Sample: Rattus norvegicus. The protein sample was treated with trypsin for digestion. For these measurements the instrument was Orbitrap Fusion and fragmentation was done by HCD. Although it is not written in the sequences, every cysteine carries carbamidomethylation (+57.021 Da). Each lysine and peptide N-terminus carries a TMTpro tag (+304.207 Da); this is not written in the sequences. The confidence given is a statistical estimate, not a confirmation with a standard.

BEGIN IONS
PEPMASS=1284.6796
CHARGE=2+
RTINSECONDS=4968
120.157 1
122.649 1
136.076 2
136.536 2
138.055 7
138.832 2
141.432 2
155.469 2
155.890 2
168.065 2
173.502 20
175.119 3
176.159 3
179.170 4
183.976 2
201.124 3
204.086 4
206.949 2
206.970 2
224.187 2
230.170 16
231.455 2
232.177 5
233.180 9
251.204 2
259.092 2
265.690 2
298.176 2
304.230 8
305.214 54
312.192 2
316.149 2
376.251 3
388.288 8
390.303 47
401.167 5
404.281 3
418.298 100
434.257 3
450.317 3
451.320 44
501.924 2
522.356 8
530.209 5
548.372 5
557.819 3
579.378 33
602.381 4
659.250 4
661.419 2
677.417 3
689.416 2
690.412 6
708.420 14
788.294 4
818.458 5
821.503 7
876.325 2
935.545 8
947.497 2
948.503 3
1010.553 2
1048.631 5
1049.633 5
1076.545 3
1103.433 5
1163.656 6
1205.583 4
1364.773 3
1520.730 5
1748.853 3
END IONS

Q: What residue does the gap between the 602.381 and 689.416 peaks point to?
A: The match is serine (S): gap 87.035, residue mass 87.032.

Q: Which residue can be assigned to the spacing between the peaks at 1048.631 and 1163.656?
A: The step is 115.025; aspartate (D) has residue mass 115.027 and matches it.

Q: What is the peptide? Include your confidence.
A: LPSSEEEESLDINIEGAK
Estimated probability: 99%

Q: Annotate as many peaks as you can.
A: y(1) +K = 451.32 | y(2) +A = 522.36 | y(3) +G = 579.38 | y(4) +E = 708.42 | y(5) +I = 821.50 | y(6) +N = 935.55 | y(7) +I = 1048.63 | y(8) +D = 1163.66 | b(1) +L = 418.30 | b(3) +PS = 602.38 | b(4) +S = 689.42 | b(5) +E = 818.46 | b(6) +E = 947.50 | b(7) +E = 1076.55 | b(8) +E = 1205.58 | b(11) +SLD = 1520.73 | y(4)-H2O = 690.41 | a(1) = 390.30 | a(4) = 661.42 | internal SL = 201.12 | internal EE = 259.09 | internal SLD = 316.15 | internal PSSE = 401.17 | internal PSSEE = 530.21 | internal PSSEEE = 659.25 | intact tag = 305.21 | b(6) isotope = 948.50 | y(7) isotope = 1049.63

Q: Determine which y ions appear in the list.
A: y1, y2, y3, y4, y5, y6, y7 and y8.